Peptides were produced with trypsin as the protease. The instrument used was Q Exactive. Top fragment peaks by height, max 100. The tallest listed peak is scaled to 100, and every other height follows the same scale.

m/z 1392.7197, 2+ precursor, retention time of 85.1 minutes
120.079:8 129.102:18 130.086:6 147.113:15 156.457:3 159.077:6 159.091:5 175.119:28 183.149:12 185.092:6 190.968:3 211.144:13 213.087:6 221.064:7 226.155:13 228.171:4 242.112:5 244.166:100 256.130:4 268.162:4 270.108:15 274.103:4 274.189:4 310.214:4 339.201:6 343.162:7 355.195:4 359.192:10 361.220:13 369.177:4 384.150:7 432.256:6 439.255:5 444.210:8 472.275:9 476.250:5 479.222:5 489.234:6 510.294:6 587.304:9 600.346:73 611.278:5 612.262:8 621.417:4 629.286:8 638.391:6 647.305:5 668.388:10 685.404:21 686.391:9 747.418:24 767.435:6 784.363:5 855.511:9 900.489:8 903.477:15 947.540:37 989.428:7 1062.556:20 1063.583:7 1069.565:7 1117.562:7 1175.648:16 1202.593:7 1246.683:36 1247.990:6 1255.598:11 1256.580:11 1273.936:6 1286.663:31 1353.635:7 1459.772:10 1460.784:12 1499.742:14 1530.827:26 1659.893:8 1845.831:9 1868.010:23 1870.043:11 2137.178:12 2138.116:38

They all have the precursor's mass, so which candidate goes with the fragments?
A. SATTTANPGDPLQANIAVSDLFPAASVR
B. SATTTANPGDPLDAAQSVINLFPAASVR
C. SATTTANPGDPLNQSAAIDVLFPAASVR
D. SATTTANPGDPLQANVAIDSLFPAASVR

Option: D; peptide: SATTTANPGDPLQANVAIDSLFPAASVR.

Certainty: almost certain, 99%
Annotated peaks:
m/z 600.346: y6
m/z 2138.116: y21
m/z 947.540: y9
m/z 1246.683: y12
m/z 175.119: y1
m/z 1530.827: y15
m/z 747.418: y7
m/z 1062.556: y10
m/z 1175.648: y11
m/z 270.108: int PGD
m/z 361.220: y3
m/z 1460.784: y14 isotope
m/z 1459.772: y14
m/z 120.079: imm(F)
m/z 629.286: b7-H2O
m/z 444.210: b5-H2O
m/z 1069.565: y21++
m/z 343.162: b4-H2O
m/z 384.150: int NPGD
m/z 432.256: y4
m/z 339.201: int PLQ
m/z 159.077: b2
m/z 647.305: b7
m/z 242.112: b3-H2O
m/z 274.189: y2